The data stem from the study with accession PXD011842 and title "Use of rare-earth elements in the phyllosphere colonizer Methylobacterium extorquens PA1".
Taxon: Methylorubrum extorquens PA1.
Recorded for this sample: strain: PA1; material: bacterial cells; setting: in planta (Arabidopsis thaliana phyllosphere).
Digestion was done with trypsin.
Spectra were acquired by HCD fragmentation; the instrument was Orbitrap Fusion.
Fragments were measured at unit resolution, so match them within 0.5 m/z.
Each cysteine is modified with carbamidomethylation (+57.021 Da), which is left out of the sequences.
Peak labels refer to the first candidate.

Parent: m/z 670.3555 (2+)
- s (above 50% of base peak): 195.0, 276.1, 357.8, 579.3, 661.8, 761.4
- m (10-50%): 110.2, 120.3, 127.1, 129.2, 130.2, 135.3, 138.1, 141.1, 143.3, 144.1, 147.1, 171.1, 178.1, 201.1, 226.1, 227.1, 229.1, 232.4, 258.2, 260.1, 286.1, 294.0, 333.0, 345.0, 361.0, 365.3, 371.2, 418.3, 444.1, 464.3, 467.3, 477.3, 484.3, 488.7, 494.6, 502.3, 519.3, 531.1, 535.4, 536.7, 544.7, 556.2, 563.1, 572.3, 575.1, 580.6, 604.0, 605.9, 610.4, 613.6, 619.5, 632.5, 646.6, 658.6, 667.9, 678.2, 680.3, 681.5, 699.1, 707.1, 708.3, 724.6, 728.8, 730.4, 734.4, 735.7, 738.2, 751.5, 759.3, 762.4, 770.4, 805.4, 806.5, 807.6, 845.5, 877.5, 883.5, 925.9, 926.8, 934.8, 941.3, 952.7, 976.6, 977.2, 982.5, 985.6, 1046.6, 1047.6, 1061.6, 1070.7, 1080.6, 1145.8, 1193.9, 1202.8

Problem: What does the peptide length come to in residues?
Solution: It contains 12 residues.

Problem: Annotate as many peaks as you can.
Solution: {"147.1": "y1", "260.1": "y2", "535.4": "y4", "761.4": "y6", "1046.6": "y9", "1202.8": "y11", "195.0": "b2", "365.3": "b4", "464.3": "b5", "579.3": "b6", "805.4": "b8", "1080.6": "b10", "129.2": "y1-H2O", "276.1": "b3-H2O", "762.4": "y6 isotope", "806.5": "b8 isotope", "1047.6": "y9 isotope"}

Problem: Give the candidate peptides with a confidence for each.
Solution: HGVAVDPEFQLK - 0.99

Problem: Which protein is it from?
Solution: Class I SAM-dependent methyltransferase (KEC54_27085, A0AAX3WGZ1), residues 54 to 65 (not unique: other genes encoding it, 1).